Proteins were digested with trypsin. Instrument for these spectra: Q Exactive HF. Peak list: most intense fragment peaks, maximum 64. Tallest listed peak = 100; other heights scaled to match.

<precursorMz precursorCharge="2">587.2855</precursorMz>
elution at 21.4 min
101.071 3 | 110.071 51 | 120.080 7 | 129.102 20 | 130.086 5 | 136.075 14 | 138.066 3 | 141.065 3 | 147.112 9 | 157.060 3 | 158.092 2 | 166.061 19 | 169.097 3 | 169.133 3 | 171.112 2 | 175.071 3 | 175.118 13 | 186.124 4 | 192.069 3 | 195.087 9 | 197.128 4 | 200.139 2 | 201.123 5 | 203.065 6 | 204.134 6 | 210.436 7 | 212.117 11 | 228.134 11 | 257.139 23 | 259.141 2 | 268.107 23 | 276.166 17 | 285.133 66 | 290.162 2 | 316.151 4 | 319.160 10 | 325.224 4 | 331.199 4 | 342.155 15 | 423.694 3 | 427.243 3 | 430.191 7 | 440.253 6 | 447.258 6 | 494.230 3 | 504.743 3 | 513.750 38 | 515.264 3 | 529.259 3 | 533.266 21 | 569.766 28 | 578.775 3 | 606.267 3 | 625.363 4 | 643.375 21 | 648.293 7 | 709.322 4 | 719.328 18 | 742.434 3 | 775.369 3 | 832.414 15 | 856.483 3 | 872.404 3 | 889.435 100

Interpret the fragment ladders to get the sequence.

For precursor m/z 587.2855 and charge 2+: neutral mass 1172.556 Da.

The y series goes from the C-terminus, and its starting value is water plus a proton (19.018):
y1 175.118: +156.100 = R
y2 276.166: +101.048 = T
y4 533.266: +257.100 = possibly A + W, or E + Q (order not shown)
y5 648.293: +115.027 = D
y6 719.328: +71.035 = A
y7 832.414: +113.086 = L/I
y8 889.435: +57.021 = G
Mass difference, last y ion to MH+: 284.13 = possibly F + H (order not shown)

Reading from the N-terminal end, the b series starts at a proton (1.007):
b2 285.133: +284.126 = possibly F + H (order not shown)
b3 342.155: +57.022 = G

Together the steps give [gap 284.126]GLAD[gap 257.100]TR, with each open stretch written as its mass. Mass does not tell L from I, so L stands for either.

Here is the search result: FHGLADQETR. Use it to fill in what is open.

Gap 284.126 -> FH (284.127)
Gap 257.100 -> QE (257.101)
Total: 1172.557 Da calculated, 1172.556 Da from the precursor.

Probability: 99%
Annotation:
101.071 immonium Q
110.071 immonium H
120.080 immonium F
158.092 y1-NH3+
171.112 internal GL
175.118 y1+
195.087 internal HG
257.139 a2+
259.141 y2-NH3+
276.166 y2+
285.133 b2+
342.155 b3+
504.743 y9-H2O++
513.750 y9++
533.266 y4+
578.775 parent-NH3++
648.293 y5+
719.328 y6+
832.414 y7+
872.404 y8-NH3+
889.435 y8+
Likely also present: SDLNVPVKDGK [z=2] - y1+ 147.112, b2+ 203.065, y2+ 204.134, b3+ 316.151, y3+ 319.160, b4+ 430.191, y4+ 447.258, b5+ 529.259, y6+ 643.375, y8+ 856.483